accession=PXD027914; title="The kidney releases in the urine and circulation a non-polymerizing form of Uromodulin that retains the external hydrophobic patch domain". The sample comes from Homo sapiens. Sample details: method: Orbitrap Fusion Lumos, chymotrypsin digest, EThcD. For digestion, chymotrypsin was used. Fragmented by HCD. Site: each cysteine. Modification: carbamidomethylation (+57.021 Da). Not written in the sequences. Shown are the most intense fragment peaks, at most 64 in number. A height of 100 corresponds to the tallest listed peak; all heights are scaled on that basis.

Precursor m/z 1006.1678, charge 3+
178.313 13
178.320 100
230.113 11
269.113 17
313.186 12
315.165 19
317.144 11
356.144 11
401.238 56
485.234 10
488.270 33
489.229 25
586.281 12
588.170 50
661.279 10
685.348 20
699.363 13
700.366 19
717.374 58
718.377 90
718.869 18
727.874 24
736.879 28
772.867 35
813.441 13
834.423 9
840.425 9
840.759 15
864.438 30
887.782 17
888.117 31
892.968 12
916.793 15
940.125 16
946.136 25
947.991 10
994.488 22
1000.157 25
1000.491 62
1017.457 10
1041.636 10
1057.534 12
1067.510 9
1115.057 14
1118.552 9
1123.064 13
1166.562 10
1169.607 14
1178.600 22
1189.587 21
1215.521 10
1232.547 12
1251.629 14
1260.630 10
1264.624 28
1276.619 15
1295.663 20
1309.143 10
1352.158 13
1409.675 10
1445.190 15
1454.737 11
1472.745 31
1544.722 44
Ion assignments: y2+ +SY (269.11), y3+ +S (356.14), y6+ +YAA (661.28), y9+ +NNK (1017.46), y11+ +QS (1232.55), y14+ +PSK (1544.72), y14++ (772.87), y22++ (1166.56), y24++ +PV (1264.62), b3+ +KAD (315.17), b5+ +SS (489.23), b6+ +P (586.28), b7+ +V (685.35), b8+ +K (813.44), b12+ (1169.61), b15+ +TTT (1472.75), b15++ (736.88), b18++ +PSK (892.97), b21++ +QSN (1057.53), b23++ +NK (1178.60), b25++ +YA (1295.66), y11-NH3+ (1215.52), b15-H2O+ (1454.74), b15-H2O++ (727.87), b19-H2O++ (947.99), b24-NH3++ (1251.63), b28-NH3++ (1409.68), p-H2O+++ (1000.16), p-NH3+++ (1000.49), internal-AAS (230.11), internal-PSK (313.19), internal-AASS (317.14)
Best hit: KADSSPVKAGVETTTPSKQSNNKYAASSY (confidence 99%)
Formula: C128H206N36O48
Calculated mass: 3015.4785 Da
Precursor mass error: +1.0 ppm
Explained intensity: 43%
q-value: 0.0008